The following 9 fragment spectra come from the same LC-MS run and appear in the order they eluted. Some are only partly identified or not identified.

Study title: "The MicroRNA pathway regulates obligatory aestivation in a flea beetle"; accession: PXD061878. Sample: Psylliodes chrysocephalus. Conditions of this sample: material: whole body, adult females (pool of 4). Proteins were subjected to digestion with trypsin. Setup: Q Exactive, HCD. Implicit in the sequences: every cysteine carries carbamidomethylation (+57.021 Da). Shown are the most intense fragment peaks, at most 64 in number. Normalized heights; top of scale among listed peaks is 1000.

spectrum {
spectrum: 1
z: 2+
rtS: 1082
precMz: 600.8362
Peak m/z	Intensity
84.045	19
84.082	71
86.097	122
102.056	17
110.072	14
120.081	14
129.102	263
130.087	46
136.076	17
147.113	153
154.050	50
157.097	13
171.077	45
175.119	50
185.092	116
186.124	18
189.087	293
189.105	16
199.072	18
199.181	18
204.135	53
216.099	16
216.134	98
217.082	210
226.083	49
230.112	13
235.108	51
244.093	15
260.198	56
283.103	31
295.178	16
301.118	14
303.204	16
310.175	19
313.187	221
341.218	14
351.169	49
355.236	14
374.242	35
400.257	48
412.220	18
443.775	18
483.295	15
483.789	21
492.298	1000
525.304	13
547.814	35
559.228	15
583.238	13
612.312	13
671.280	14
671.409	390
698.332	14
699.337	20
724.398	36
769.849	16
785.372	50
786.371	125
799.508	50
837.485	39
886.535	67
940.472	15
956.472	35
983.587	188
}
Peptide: SEPSKPSINIK as its M+1 isotope, 99%
Interpreted peaks:
492.298 → y9²⁺
671.409 → y6
189.087 → a2
129.102 → y1-H2O
313.187 → PSK internal
217.082 → b2
983.587 → y9
147.113 → y1
86.097 → imm(L/I)
185.092 → PS internal
216.134 → SK internal
84.082 → imm(K-NH3)
886.535 → y8
260.198 → y2
799.508 → y7
400.257 → y7²⁺
130.087 → y1-NH3
547.814 → y10-H2O²⁺
374.242 → y3
483.789 → y9-NH3²⁺
84.045 → imm(E-H2O)
412.220 → PSIN internal
199.072 → b2-H2O
443.775 → y8²⁺
102.056 → imm(E)
295.178 → PSK-H2O internal
483.295 → y9-H2O²⁺
940.472 → b9
341.218 → INI internal
525.304 → PSINI internal
157.097 → PS-CO internal

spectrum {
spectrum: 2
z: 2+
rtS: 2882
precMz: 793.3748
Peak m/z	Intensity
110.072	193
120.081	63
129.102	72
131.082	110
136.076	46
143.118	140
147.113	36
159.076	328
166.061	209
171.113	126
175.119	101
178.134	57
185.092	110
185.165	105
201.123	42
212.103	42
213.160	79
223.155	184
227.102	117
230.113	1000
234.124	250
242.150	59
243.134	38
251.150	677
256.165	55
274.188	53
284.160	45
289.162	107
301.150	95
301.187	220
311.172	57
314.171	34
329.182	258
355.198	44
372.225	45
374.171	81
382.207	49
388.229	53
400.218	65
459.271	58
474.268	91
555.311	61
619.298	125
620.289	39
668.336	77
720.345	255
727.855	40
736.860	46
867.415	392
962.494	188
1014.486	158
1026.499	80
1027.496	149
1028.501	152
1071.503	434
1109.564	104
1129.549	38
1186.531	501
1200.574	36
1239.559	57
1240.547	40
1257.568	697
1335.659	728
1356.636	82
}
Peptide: SAAVAN(+0.98)GFFTCAVNR, 99%
Interpreted peaks:
230.113 → b3
1257.568 → y11
1186.531 → y10
1071.503 → y9
867.415 → y7
159.076 → b2
329.182 → b4
720.345 → y6
301.187 → a4
1014.486 → y8
143.118 → AV-CO internal
171.113 → AV internal
619.298 → y5
131.082 → a2
289.162 → y2
175.119 → y1
1356.636 → y12
400.218 → b5
120.081 → imm(F)
242.150 → AAV internal
459.271 → y4
311.172 → b4-H2O
1239.559 → y11-H2O
388.229 → y3
382.207 → b5-H2O
372.225 → a5
212.103 → b3-H2O
1240.547 → y11-NH3

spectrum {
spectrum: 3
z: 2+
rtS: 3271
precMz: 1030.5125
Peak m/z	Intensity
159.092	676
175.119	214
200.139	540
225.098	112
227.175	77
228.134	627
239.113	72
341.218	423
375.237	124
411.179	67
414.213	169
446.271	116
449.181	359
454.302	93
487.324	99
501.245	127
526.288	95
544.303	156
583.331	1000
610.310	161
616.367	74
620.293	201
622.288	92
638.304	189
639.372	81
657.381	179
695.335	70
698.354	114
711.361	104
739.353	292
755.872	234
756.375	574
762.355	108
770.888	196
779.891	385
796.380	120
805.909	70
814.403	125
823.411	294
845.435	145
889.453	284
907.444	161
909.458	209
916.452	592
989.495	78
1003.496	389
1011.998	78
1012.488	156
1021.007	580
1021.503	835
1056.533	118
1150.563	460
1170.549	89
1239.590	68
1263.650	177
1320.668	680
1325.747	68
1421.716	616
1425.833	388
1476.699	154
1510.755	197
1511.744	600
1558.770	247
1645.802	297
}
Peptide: NIWSHTGLFSAFDHASIR as its M+1 isotope, 99%
Interpreted peaks:
583.331 → y5
1021.503 → prec-NH3²⁺
1320.668 → y12
159.092 → imm(W)
228.134 → b2
1421.716 → y13
1021.007 → prec-H2O²⁺
200.139 → a2
1150.563 → y10
1003.496 → y9
779.891 → y14²⁺
1645.802 → y15
823.411 → y15²⁺
739.353 → b6
1558.770 → y14
175.119 → y1
909.458 → b8
620.293 → b5-H2O
770.888 → y14-H2O²⁺
638.304 → b5
1263.650 → y11
414.213 → b3
907.444 → y16-H2O²⁺
610.310 → a5
1476.699 → b13
501.245 → b4
814.403 → y15-H2O²⁺
375.237 → y3
796.380 → b7
1056.533 → b9
446.271 → y4
698.354 → y6
225.098 → SH internal
711.361 → y13²⁺
239.113 → HT internal
411.179 → WSH internal

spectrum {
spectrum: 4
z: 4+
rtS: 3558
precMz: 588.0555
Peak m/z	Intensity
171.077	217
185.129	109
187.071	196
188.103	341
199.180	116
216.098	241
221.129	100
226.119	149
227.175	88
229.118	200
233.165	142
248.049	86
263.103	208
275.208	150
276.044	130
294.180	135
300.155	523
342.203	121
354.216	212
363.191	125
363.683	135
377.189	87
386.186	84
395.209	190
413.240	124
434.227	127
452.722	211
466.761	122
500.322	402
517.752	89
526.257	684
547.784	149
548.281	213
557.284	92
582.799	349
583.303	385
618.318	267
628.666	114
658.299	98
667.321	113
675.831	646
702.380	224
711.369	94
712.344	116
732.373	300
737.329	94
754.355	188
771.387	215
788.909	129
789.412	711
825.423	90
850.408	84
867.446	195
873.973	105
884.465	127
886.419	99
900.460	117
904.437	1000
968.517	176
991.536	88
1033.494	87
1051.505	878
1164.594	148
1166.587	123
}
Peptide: NTTFHGILLDALFDSDSPQKK as its M+2 isotope, 99%
Interpreted peaks:
904.437 → y8
1051.505 → y9
789.412 → y7
526.257 → y9²⁺
675.831 → y12²⁺
300.155 → LDA internal
500.322 → y4
583.303 → prec-NH3⁴⁺
582.799 → y10²⁺
188.103 → a2
732.373 → y13²⁺
618.318 → y11²⁺
216.098 → b2
702.380 → y6
771.387 → b7
548.281 → b10-NH3²⁺
354.216 → PQK internal
452.722 → y8²⁺
263.103 → FD internal
229.118 → LD internal
187.071 → DA internal
867.446 → b8-NH3
395.209 → y7²⁺
754.355 → b7-NH3
275.208 → y2
226.119 → PQ internal
547.784 → b10-H2O²⁺
1164.594 → y10
294.180 → y5²⁺
788.909 → y14²⁺
884.465 → b8
434.227 → b8-NH3²⁺
413.240 → LLDA internal
1166.587 → b11-NH3
342.203 → LLD internal
199.180 → IL-CO internal
628.666 → y17³⁺
667.321 → y12-NH3²⁺
185.129 → AL internal
873.973 → y16²⁺
886.419 → y8-H2O
658.299 → b6
711.369 → y19³⁺
227.175 → IL internal
1033.494 → y9-H2O
377.189 → b7-H2O²⁺

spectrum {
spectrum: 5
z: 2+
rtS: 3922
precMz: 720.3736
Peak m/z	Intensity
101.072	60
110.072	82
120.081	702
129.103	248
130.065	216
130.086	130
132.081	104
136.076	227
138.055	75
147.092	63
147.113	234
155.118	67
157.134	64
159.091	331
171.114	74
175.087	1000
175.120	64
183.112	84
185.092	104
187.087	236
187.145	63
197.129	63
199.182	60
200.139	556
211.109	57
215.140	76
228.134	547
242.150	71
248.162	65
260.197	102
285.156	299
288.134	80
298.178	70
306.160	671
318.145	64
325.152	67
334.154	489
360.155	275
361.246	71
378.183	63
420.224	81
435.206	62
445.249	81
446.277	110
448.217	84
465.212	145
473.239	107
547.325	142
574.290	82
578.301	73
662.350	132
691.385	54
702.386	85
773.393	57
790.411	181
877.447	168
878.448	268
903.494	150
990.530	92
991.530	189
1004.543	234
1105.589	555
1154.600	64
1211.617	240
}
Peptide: FWTTLQDTWIK as its M+1 isotope, 99%
Interpreted peaks:
120.081 → imm(F)
306.160 → a2
1105.589 → y9
334.154 → b2
159.091 → imm(W)
129.103 → y1-H2O
1004.543 → y8
147.113 → y1
790.411 → y6
903.494 → y7
547.325 → y4
662.350 → y5
130.086 → y1-NH3
446.277 → y3
260.197 → y2
435.206 → b3
101.072 → imm(Q)

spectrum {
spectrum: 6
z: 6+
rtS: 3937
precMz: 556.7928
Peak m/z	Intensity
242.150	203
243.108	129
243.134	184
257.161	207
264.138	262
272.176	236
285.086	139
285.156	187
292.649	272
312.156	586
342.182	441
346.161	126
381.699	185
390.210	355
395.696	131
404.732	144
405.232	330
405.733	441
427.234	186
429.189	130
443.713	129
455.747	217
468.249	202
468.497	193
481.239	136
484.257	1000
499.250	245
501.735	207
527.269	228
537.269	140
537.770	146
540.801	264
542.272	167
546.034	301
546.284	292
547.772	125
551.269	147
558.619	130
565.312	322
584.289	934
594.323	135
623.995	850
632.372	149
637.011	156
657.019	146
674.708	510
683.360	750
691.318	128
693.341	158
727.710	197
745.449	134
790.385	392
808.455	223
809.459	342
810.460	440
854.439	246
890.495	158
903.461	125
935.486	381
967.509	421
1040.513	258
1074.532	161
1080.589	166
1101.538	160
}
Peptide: GALEGALGGQWIPDVPVDGHGAGVIGGGIVGHGSAR as its M+2 isotope, 90%
Interpreted peaks:
484.257 → y11²⁺
584.289 → y6
623.995 → y21³⁺
683.360 → y7
312.156 → PDV internal
342.182 → y7²⁺
967.509 → y11
935.486 → y21²⁺
390.210 → y4
292.649 → y6²⁺
540.801 → y12²⁺
264.138 → y5²⁺
1040.513 → b11
854.439 → b10
499.250 → b6
527.269 → y5
455.747 → y10²⁺
242.150 → b3
727.710 → y24³⁺
285.156 → y9³⁺
427.234 → y9²⁺
243.134 → LE internal
1080.589 → y12
657.019 → y22³⁺
481.239 → b6-H2O
594.323 → b7-H2O
429.189 → GGQW internal
558.619 → y19³⁺
243.108 → GGQ internal

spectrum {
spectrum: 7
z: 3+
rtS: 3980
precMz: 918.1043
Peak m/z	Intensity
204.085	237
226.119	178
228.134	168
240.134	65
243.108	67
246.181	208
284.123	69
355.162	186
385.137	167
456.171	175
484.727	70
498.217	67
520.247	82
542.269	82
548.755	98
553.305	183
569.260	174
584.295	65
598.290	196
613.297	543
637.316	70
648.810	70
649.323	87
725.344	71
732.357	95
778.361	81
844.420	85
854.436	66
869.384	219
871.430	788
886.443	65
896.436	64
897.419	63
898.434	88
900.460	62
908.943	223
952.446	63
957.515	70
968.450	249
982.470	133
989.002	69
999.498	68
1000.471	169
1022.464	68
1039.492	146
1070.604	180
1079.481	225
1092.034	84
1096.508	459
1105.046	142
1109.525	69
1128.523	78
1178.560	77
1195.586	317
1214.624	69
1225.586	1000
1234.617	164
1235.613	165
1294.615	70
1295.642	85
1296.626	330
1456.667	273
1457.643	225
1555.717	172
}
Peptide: APDGDIWNVAGVVCAPQEPHFDEVK as its M+2 isotope, 80%; or PADGDIWNVAGVVCAPQEPHFDEVK as its M+2 isotope, 15%
The peaks leave doubt about the order of one residue pair.
Interpreted peaks, taking the likeliest candidate:
1225.586 → y10
871.430 → y7
613.297 → y10²⁺
1096.508 → b11
1296.626 → y11
1195.586 → b12
1456.667 → y12
968.450 → b9
1079.481 → b11-NH3
869.384 → b8
246.181 → y2
355.162 → PQE internal
226.119 → PQ internal
456.171 → b5
569.260 → b6
1555.717 → y13
1000.471 → y8
228.134 → VAG internal
385.137 → PDGD internal
1039.492 → b10
982.470 → y8-H2O
778.361 → y13²⁺
1128.523 → y9
1178.560 → b12-NH3
648.810 → y11²⁺
637.316 → y5
284.123 → b3
1022.464 → b10-NH3
498.217 → PDGDI internal

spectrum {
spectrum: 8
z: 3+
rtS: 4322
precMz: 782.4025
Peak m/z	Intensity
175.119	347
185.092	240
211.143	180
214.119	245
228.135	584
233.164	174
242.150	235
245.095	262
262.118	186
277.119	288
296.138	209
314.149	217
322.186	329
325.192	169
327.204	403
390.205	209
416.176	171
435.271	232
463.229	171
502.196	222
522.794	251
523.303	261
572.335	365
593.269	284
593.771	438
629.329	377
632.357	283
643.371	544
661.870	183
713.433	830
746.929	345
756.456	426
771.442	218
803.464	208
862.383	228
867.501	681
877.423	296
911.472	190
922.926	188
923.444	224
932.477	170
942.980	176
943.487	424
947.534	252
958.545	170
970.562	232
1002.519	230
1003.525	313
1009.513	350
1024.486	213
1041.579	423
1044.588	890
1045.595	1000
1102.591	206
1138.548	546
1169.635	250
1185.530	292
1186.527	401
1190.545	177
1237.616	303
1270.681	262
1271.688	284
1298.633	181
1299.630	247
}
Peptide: TPQFNHISMEIPSFPLLSQR as its M+3 isotope, 55%; or TPQFN(+0.98)HISMEIPSFPLLSQR as its M+2 isotope, 20%
The extra dalton could be deamidation or an isotope peak.
Interpreted peaks, taking the likeliest candidate:
1045.595 → y9 iso1
1044.588 → y9
713.433 → y6
593.771 → b10²⁺ iso1
1186.527 → b10 iso1
175.119 → y1
1185.530 → b10
593.269 → b10²⁺
947.534 → y8
522.794 → y9²⁺
1299.630 → b11 iso1
390.205 → y3
1298.633 → b11
463.229 → b8²⁺

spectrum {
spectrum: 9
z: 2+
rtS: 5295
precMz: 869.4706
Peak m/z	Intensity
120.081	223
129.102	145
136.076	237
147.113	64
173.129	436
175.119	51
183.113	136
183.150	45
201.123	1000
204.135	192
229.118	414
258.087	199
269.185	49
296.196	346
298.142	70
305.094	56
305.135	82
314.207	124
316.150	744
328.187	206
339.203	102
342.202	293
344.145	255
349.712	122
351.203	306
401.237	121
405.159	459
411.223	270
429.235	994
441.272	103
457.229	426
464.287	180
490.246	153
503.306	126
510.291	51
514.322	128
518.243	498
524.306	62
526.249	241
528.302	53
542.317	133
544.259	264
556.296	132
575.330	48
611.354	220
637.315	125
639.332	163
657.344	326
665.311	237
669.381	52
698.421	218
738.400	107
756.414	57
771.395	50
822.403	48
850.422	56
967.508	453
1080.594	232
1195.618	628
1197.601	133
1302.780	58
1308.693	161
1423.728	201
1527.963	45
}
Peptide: ISLDIDLVPCFLFGK as its M+1 isotope, 99%
Interpreted peaks:
201.123 → b2
429.235 → b4
316.150 → SLD internal
1195.618 → y10
518.243 → PCFL internal
405.159 → PCF internal
967.508 → y8
173.129 → a2
457.229 → LDID internal
229.118 → LD internal
296.196 → b3-H2O
657.344 → b6
351.203 → y3
342.202 → LDI internal
411.223 → b4-H2O
344.145 → DID internal
665.311 → PCFLF internal
1080.594 → y9
120.081 → imm(F)
611.354 → y5
328.187 → DLV internal
1423.728 → y12
204.135 → y2
464.287 → y4
639.332 → b6-H2O
1308.693 → y11
129.102 → y1-H2O
183.113 → b2-H2O
542.317 → b5
514.322 → a5
314.207 → b3
401.237 → a4
441.272 → IDLV internal
298.142 → SLD-H2O internal
147.113 → y1
524.306 → b5-H2O